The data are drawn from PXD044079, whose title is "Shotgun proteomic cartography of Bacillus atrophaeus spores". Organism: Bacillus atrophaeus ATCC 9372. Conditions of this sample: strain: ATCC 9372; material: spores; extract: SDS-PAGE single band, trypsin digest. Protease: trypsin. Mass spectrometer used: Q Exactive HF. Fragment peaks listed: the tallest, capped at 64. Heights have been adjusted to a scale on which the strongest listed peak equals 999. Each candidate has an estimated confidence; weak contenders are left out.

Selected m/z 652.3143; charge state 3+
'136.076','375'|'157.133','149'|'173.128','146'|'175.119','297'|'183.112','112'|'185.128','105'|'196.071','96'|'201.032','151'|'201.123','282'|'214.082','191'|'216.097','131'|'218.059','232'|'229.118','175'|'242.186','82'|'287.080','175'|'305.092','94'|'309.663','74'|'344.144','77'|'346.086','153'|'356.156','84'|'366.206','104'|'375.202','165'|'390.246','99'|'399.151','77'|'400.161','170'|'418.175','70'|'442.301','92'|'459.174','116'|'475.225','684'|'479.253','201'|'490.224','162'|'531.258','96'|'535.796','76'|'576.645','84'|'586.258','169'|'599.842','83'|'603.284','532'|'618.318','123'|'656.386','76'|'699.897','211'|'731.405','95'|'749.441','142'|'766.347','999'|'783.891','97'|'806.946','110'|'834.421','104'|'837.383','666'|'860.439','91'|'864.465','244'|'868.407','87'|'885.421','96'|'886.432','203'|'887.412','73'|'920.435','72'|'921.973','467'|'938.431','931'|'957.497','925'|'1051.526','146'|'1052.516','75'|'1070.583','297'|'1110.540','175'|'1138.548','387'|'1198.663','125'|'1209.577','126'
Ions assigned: 175.119 = y_1 +R, 475.225 = y_4 +GNE, 603.284 = y_5 +Q, 766.347 = y_6 +Y, 837.383 = y_7 +A, 938.431 = y_8 +T, 1138.548 = y_10 +SI, 1209.577 = y_11 +A, 218.059 = b_2 +GC[Carbamidomethyl], 305.092 = b_3 +S, 418.175 = b_4 +I, 531.258 = b_5 +I, 586.258 = y_5-NH3, 860.439 = y_16-H2O(2+), 287.080 = b_3-H2O, 400.161 = b_4-H2O, 173.128 = internal SI-CO, 183.112 = internal SI-H2O, 201.123 = internal SI, 216.097 = internal NT, 136.076 = imm Y
Top candidate: GC[Carbamidomethyl]SIINTASITAYQGNER - 99%
Modifications: carbamidomethylation on C2
Theoretical neutral mass: 1953.9214 Da
Backbone bonds with an ion: 12 of 17
Protein: Oxidoreductase (BATR1942_02850, A0ABM5LUI0)
Residues: 169-186
Precursor neutral mass: 1953.921 Da
Probable co-eluting peptide: IDDDVSLKLPELKDAER, charge 3, m/z 652.68; its peaks: 229.118 = b_2, 344.144 = b_3, 459.174 = b_4, 490.224 = y_4, 618.318 = y_5, 731.405 = y_6, 957.497 = y_8, 1070.583 = y_9